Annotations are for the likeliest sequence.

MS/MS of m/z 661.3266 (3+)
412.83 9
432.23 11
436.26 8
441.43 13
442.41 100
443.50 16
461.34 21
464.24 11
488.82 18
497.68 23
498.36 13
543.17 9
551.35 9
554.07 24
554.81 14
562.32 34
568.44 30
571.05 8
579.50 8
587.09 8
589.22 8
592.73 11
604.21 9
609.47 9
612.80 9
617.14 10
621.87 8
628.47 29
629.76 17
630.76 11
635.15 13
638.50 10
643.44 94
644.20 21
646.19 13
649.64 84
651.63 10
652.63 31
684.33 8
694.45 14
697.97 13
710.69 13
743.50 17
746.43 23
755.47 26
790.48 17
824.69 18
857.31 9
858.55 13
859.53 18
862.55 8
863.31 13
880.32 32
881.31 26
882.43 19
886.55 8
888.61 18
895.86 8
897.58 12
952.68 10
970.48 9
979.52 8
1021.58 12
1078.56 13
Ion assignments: 461.34 = y5; 562.32 = y6 +T; 441.43 = y9 2+ +GDM[Oxidation]; 697.97 = y13 2+; 897.58 = y17 2+; 551.35 = b10 2+
Possible sequences:
#1 STTLANTWIIGDM[Oxidation]TGGTAR [99%]
PTMs: oxidation on M13
Theoretical neutral mass: 1980.9575 Da
Error: +0.2 ppm
Bonds covered: 5 of 18
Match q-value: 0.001

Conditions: Species in the dataset: Bathymodiolus thermophilus and Bathymodiolus azoricus. enzyme=trypsin. Expect fragment mass errors of up to 0.5 m/z.